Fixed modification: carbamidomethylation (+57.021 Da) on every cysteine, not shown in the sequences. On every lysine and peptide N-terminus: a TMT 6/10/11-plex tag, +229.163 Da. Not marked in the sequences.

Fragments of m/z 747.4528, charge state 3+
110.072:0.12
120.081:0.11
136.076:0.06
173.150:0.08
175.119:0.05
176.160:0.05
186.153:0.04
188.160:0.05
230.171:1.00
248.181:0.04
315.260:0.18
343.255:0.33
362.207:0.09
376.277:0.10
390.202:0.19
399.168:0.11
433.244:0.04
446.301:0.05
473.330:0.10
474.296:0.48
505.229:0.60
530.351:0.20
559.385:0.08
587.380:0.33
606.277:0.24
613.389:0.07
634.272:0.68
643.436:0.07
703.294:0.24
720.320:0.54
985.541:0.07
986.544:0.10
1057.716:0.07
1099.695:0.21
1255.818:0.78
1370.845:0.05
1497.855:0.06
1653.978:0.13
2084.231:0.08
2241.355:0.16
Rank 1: IMLPWDPTGKIGPK
ID confidence: almost certain
Chemical formula: C97[13C]12H177N20[15N]3O24S | Monoisotopic mass: 2239.3371 Da | Mass error: -0.2 ppm | Bonds covered: 10 of 13
Annotation:
* 230.171 = whole tag
* 1255.818 = y8
* 474.296 = b2
* 587.380 = b3
* 343.255 = b1
* 530.351 = y3
* 315.260 = a1
* 1653.978 = y11
* 399.168 = int(PWD)
* 376.277 = y1
* 473.330 = y2
* 559.385 = a3
* 985.541 = b6
* 643.436 = y4
* 1057.716 = y6
* 613.389 = int(PTGK)
* 1370.845 = y9
* 446.301 = a2

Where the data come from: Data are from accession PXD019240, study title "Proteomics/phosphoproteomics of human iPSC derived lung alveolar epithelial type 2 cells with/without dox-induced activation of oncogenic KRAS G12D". The sample was taken from Homo sapiens. Sample details: strain: iPSC line with NKX2-1 GFP and SFTPC tdTomato reporters; material: iPSC-derived alveolar epithelial type 2 cells; genotype: doxycycline-inducible KRAS G12D in AAVS1; extract: whole proteome; tmt mix: doxycycline vs vehicle. Protease used: trypsin. MS used: Q Exactive HF-X. Where isotope peaks gave a fragment's charge, it was converted to its singly charged m/z.